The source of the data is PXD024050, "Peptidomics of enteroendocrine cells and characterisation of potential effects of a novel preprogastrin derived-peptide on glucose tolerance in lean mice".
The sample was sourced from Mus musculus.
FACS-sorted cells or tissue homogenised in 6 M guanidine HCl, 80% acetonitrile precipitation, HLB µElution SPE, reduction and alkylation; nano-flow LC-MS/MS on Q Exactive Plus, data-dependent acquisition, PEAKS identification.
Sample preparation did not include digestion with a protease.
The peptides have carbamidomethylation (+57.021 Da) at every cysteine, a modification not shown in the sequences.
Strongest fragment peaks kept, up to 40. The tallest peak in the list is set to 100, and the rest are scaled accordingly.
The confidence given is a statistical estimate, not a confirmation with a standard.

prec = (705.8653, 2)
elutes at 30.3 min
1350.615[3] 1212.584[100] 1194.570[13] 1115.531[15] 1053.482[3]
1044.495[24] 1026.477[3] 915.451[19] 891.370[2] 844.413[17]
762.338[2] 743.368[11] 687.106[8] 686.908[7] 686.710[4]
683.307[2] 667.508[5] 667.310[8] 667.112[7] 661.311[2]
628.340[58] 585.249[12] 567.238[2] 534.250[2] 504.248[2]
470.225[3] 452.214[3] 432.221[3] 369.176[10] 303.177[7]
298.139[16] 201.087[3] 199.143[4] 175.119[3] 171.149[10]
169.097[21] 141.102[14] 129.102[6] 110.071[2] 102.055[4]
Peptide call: VVPAEATDPVEQR (confidence 0.99)
Elemental formula: C60H99N17O22 | Calculated monoisotopic mass: 1409.7151 Da | Error: +0.7 ppm | Explained intensity: 84% | Bonds covered: 10 of 12 | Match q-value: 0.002 | Source protein: Cholecystokinin (Cck, P09240) | Location: 23-35 | Measured neutral mass: 1409.716 Da
Marked peaks:
m/z 102.055: immonium E
m/z 141.102: internal-PA-CO
m/z 169.097: internal-PA
m/z 171.149: a2
m/z 175.119: y1
m/z 199.143: b2
m/z 201.087: internal-AE
m/z 298.139: internal-PAE
m/z 303.177: y2
m/z 369.176: internal-PAEA
m/z 432.221: y3
m/z 470.225: internal-PAEAT
m/z 585.249: internal-PAEATD
m/z 628.340: y5
m/z 743.368: y6
m/z 844.413: y7
m/z 915.451: y8
m/z 1026.477: y9-H2O
m/z 1044.495: y9
m/z 1115.531: y10
m/z 1194.570: y11-H2O
m/z 1212.584: y11